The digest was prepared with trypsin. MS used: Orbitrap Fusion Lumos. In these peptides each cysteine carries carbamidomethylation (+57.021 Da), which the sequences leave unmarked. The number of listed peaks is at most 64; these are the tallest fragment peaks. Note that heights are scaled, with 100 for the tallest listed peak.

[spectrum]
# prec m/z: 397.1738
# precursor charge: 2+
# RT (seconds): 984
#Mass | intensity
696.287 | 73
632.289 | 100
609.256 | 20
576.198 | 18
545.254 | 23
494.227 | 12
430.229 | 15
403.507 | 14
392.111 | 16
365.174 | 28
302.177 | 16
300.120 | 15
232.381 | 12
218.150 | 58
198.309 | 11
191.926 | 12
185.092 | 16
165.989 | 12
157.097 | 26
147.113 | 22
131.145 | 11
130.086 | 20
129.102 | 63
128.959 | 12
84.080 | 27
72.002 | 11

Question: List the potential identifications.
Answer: {"PSDM(+15.99)EAK": "high"}

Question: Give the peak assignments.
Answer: K-NH3 immonium 84.08, y1-H2O 129.10, y1-NH3 130.09, y1 147.11, a2 157.10, b2 185.09, y2 218.15, b3 300.12, prec-CH4SO 2+ 365.17, internal DM(+15.99)E 392.11, y4-CH4SO 430.23, y4 494.23, y5-CH4SO 545.25, b5 576.20, y5 609.26, y6-CH4SO 632.29, y6 696.29

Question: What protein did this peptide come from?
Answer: DNA-binding protein (CUC04_01980, A0A2G9IEU9), residues 41 to 47 (other genes whose proteins hold it: 11).

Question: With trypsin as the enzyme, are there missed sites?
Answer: None present.

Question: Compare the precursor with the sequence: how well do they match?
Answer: Error +0.9 ppm vs. calculated m/z 397.1735.

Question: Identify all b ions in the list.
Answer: b2, b3 and b5.